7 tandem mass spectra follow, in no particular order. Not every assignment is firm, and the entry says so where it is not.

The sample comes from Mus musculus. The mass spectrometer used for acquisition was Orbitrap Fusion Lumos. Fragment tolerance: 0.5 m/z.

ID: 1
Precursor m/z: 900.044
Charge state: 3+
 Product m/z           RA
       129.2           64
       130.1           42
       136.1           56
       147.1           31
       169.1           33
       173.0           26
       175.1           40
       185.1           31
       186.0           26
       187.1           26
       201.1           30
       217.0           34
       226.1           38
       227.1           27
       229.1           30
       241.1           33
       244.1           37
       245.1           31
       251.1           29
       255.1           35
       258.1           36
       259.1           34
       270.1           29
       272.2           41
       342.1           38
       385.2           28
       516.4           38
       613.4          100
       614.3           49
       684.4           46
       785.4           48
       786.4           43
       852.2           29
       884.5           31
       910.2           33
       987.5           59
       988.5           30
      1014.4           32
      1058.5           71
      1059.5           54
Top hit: [+42.0106]-SEQERET[+79.9663]EEDEGVASDTAPMLPR - 60% or [+42.0106]-S[+79.9663]EQERETEEDEGVASDTAPMLPR - 35%
Too few site-determining ions to place the modification firmly.
Measured neutral mass: 2697.110 Da
Ion assignments, assuming the first: 175.1 (y1), 241.1 (b2-H2O), 272.2 (y2), 385.2 (y3), 516.4 (y4), 613.4 (y5), 614.3 (y5 M+1), 684.4 (y6), 785.4 (y7), 884.5 (b7-H3PO4), 987.5 (y9), 988.5 (y9 M+1), 1058.5 (y10), 1059.5 (y10 M+1)

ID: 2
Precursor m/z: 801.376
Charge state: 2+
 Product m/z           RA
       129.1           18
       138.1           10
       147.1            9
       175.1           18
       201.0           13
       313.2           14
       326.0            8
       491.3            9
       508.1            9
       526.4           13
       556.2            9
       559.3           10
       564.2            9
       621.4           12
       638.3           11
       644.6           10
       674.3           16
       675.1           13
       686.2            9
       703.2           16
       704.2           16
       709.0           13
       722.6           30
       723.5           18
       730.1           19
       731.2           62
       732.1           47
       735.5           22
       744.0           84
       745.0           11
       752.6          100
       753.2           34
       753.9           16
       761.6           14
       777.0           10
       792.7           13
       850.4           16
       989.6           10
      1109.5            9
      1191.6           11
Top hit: RRT[+79.9663]EEGPTLSYGR - 70% or RRTEEGPTLS[+79.9663]YGR - 15% or RRTEEGPT[+79.9663]LSYGR - 10% or RRTEEGPTLSY[+79.9663]GR - 5%
Too few site-determining ions to place the modification firmly.
Measured neutral mass: 1600.737 Da
Ion assignments, assuming the first: 129.1 (a1), 175.1 (y1), 313.2 (b2), 674.3 (y12-H3PO4²⁺), 752.6 (prec-H3PO4²⁺), 850.4 (y8), 1109.5 (b10-H3PO4), 1191.6 (y11-H3PO4)

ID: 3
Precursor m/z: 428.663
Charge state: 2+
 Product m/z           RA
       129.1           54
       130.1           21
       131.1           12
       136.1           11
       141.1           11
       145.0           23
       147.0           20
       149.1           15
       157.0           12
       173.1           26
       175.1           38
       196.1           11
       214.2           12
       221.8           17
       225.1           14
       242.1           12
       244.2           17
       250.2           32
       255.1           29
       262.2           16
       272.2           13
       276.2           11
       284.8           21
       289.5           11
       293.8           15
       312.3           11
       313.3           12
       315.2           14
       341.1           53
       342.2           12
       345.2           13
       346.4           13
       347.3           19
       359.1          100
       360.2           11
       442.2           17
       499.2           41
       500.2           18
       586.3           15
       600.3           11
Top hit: DGSGT[+79.9663]PSR - 95%
Bonds covered: 4 of 7 | Measured neutral mass: 855.311 Da
Ion assignments: 145.0 (a2), 173.1 (b2), 175.1 (y1), 242.1 (b3-H2O), 250.2 (y5-H3PO4²⁺), 262.2 (y2), 359.1 (y3), 360.2 (y3 M+1), 442.2 (y4-H3PO4), 499.2 (y5-H3PO4), 500.2 (y5-H3PO4 M+1), 586.3 (y6-H3PO4)

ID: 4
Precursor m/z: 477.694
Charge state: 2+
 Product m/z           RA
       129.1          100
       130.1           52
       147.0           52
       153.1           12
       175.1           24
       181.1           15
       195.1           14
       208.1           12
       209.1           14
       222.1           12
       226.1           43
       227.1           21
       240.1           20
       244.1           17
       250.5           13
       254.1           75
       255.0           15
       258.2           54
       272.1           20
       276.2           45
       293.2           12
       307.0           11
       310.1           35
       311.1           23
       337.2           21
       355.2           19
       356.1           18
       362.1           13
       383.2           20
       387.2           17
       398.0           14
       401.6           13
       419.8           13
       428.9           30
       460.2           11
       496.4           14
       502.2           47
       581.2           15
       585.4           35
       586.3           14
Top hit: TS[+79.9663]SPPEEK - 45% or TSS[+79.9663]PPEEK - 45% or T[+79.9663]SSPPEEK - 5%
Too few site-determining ions to place the modification firmly.
Measured neutral mass: 953.373 Da
Ion assignments, assuming the first: 129.1 (y1-H2O), 147.0 (y1), 258.2 (b3-H3PO4), 276.2 (y2), 355.2 (b4-H3PO4), 387.2 (y3-H2O), 428.9 (prec-H3PO4²⁺), 502.2 (y4), 581.2 (b6-H3PO4 or y5-H2O)

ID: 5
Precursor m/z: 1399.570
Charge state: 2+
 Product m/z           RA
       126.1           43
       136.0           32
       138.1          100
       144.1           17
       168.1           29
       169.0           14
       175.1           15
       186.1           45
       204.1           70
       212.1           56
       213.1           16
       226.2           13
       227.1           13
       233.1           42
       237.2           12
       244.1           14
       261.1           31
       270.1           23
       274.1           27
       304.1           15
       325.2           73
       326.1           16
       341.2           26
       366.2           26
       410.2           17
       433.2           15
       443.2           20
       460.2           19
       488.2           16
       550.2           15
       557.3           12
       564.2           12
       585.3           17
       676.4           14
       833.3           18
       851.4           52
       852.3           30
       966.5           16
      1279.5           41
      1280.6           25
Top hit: no reliable match
Measured neutral mass: 2797.125 Da

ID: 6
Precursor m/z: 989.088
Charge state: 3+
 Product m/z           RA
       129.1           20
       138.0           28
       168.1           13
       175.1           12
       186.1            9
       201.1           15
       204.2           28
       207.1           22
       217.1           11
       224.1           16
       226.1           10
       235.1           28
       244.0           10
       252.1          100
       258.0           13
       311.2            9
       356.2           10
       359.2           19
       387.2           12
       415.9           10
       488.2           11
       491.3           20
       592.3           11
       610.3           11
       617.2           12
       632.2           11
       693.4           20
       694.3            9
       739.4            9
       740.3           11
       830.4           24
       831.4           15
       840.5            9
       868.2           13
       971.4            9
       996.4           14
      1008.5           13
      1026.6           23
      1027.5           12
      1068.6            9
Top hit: none found
Measured neutral mass: 2964.242 Da

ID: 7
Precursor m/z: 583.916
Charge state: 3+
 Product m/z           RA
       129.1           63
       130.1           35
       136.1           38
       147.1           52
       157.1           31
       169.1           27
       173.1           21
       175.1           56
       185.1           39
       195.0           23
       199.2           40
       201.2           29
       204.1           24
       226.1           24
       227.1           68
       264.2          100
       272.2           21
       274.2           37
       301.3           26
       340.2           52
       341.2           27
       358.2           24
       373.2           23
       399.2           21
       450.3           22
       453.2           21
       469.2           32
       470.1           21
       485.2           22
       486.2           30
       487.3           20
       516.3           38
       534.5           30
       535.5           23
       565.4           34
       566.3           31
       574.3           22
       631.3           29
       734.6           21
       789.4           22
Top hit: SPSVEHDEAS[+79.9663]DLEVR - 65% or SPS[+79.9663]VEHDEASDLEVR - 25% or S[+79.9663]PSVEHDEASDLEVR - 10%
Too few site-determining ions to place the modification firmly.
Measured neutral mass: 1748.726 Da
Ion assignments, assuming the first: 157.1 (a2 or y1-H2O), 175.1 (y1), 185.1 (b2), 272.2 (b3), 274.2 (y2), 516.3 (y4), 631.3 (y5), 734.6 (y13-H3PO4²⁺)